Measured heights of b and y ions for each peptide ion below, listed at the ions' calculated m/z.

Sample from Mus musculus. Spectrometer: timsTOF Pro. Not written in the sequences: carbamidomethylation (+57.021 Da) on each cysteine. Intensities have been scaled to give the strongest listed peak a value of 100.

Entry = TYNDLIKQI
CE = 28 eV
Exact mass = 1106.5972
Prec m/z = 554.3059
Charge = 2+
mz[379.1612]=26 (b3)
mz[388.2554]=100 (y3)
mz[494.1881]=70 (b4)
mz[501.3395]=79 (y4)
mz[607.2722]=41 (b5)
mz[614.4236]=50 (y5)
mz[720.3563]=63 (b6)
mz[729.4505]=51 (y6)
mz[843.4935]=74 (y7)
mz[848.4512]=30 (b7)
mz[976.5098]=48 (b8)
mz[1006.5568]=47 (y8)

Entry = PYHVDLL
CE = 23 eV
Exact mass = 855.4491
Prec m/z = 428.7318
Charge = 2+
mz[398.1823]=21 (b3)
mz[497.2507]=22 (b4)
mz[596.3402]=19 (y5)
mz[612.2776]=100 (b5)
mz[725.3617]=35 (b6)
mz[759.4036]=24 (y6)

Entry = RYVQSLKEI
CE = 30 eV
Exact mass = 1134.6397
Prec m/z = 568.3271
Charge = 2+
mz[389.2395]=16 (y3)
mz[419.2401]=65 (b3)
mz[502.3235]=57 (y4)
mz[547.2987]=78 (b4)
mz[589.3555]=61 (y5)
mz[634.3307]=49 (b5)
mz[717.4141]=40 (y6)
mz[747.4148]=100 (b6)
mz[875.5098]=65 (b7)
mz[1004.5524]=26 (b8)

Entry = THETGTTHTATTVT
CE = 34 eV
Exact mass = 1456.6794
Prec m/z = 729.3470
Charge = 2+
mz[368.1565]=62 (b3)
mz[469.2041]=51 (b4)
mz[593.3141]=56 (y6)
mz[627.2733]=100 (b6)
mz[728.3210]=37 (b7)
mz[730.3730]=57 (y7)
mz[831.4207]=29 (y8)
mz[865.3799]=37 (b8)
mz[932.4684]=63 (y9)
mz[966.4276]=42 (b9)
mz[989.4898]=49 (y10)
mz[1037.4647]=57 (b10)
mz[1090.5375]=22 (y11)

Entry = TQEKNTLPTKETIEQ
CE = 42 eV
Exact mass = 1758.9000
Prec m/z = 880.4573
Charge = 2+
mz[359.1561]=95 (b3)
mz[490.2508]=100 (y4)
mz[601.2940]=16 (b5)
mz[702.3417]=76 (b6)
mz[747.3883]=42 (y6)
mz[815.4258]=40 (b7)
mz[945.4888]=84 (y8)

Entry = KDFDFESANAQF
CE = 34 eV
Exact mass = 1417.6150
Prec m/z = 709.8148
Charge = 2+
mz[365.1819]=48 (y3)
mz[391.1976]=100 (b3)
mz[479.2249]=25 (y4)
mz[506.2245]=40 (b4)
mz[637.2940]=47 (y6)
mz[653.2930]=85 (b5)
mz[782.3356]=80 (b6)
mz[869.3676]=10 (b7)
mz[913.4050]=57 (y8)
mz[940.4047]=46 (b8)
mz[1054.4476]=54 (b9)

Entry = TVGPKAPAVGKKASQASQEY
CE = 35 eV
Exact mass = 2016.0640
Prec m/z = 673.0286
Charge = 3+
mz[439.1823]=52 (y3)
mz[483.2926]=30 (b5)
mz[554.3297]=41 (b6)
mz[567.8533]=37 (b12²⁺)
mz[597.2515]=41 (y5)
mz[646.8879]=76 (b14²⁺)
mz[710.9172]=23 (b15²⁺)
mz[722.4196]=26 (b8)
mz[746.4357]=37 (b16²⁺)
mz[789.9517]=69 (b17²⁺)
mz[812.3421]=17 (y7)
mz[821.4880]=53 (b9)
mz[853.9810]=100 (b18²⁺)
mz[878.5095]=28 (b10)
mz[908.9813]=41 (y18²⁺)
mz[918.5023]=52 (b19²⁺)
mz[958.5154]=35 (y19²⁺)

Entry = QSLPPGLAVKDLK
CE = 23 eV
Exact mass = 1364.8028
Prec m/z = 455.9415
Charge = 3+
mz[329.1819]=16 (b3)
mz[337.2158]=13 (y6²⁺)
mz[393.7578]=30 (y7²⁺)
mz[470.7949]=58 (y9²⁺)
mz[503.3188]=18 (y4)
mz[519.3213]=100 (y10²⁺)
mz[553.8138]=34 (b11²⁺)
mz[575.8633]=39 (y11²⁺)
mz[580.3090]=22 (b6)
mz[602.3872]=40 (y5)
mz[619.3793]=20 (y12²⁺)
mz[673.4243]=37 (y6)
mz[693.3930]=19 (b7)
mz[764.4301]=32 (b8)
mz[786.5084]=15 (y7)
mz[843.5298]=32 (y8)
mz[863.4985]=9 (b9)
mz[940.5826]=26 (y9)
mz[1037.6354]=15 (y10)